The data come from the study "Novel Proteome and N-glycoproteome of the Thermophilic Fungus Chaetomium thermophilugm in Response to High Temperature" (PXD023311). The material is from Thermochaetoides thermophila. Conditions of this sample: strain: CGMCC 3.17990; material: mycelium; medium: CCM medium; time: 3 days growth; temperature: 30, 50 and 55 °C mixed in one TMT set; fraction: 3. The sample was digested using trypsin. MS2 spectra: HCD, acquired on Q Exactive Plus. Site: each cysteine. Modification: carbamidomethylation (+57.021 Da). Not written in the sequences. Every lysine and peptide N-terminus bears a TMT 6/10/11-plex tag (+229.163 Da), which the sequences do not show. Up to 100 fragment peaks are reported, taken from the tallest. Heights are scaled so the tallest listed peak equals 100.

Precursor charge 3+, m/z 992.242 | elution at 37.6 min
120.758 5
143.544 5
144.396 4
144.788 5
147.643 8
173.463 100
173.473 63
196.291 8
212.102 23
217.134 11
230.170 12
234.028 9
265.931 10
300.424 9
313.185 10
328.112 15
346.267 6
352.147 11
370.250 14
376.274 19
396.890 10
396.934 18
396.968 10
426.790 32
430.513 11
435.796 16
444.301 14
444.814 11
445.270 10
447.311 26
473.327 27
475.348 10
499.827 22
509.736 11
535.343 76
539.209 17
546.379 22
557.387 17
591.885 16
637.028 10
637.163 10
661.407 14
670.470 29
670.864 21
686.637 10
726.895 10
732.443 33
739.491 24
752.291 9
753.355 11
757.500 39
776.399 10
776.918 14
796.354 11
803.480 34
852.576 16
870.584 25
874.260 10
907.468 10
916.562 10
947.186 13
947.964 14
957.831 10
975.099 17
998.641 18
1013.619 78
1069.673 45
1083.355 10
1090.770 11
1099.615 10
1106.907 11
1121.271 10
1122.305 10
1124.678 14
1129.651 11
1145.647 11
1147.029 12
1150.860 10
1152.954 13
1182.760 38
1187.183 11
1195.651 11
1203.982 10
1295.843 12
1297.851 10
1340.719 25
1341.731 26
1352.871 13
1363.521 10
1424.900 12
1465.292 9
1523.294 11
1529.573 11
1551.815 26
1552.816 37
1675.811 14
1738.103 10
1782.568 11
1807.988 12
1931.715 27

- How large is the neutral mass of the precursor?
  2973.704 Da. Working: subtract the proton mass 1.00728 from the m/z, then multiply by 3.

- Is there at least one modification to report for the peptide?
  No, none.

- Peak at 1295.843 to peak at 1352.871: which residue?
  The interval measures 57.028 and matches glycine (G), residue mass 57.021.

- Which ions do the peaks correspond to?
  y1 +K = 376.274; y2 +A = 447.311; y3 +V = 546.379; y4 +D = 661.407; y5 +A = 732.443; y6 +A = 803.480; y7 +L = 916.562; y8 +P = 1013.619; y11 +PDD = 1340.719; y11^2 = 670.864; y13 +PN = 1551.815; b2 +TI = 444.301; b3 +L = 557.387; b4 +L = 670.470; b5 +S = 757.500; b6 +I = 870.584; b7 +Q = 998.641; b8 +A = 1069.673; b9 +L = 1182.760; b10 +L = 1295.843; b11 +G = 1352.871; b5-H2O = 739.491; b6-H2O = 852.576; int. IQA = 313.185; int. PDD = 328.112; int. PNPDD = 539.209; whole tag = 230.170; y11 iso1 = 1341.731; y13 iso1 = 1552.816

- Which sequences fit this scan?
  TILLSIQALLGAPNPDDPLAADVAK
Certainty: near certain

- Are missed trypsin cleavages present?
  No missed sites.

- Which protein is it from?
  E2 ubiquitin-conjugating enzyme (CTHT_0013270, G0S1E1, Chaetomium thermophilum), residues 104 to 128.

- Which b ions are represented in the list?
  b2, b3, b4, b5, b6, b7, b8, b9, b10 and b11.

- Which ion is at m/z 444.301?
  The m/z 444.301 peak is b2, meaning the first 2 residues (TI), charge 1+.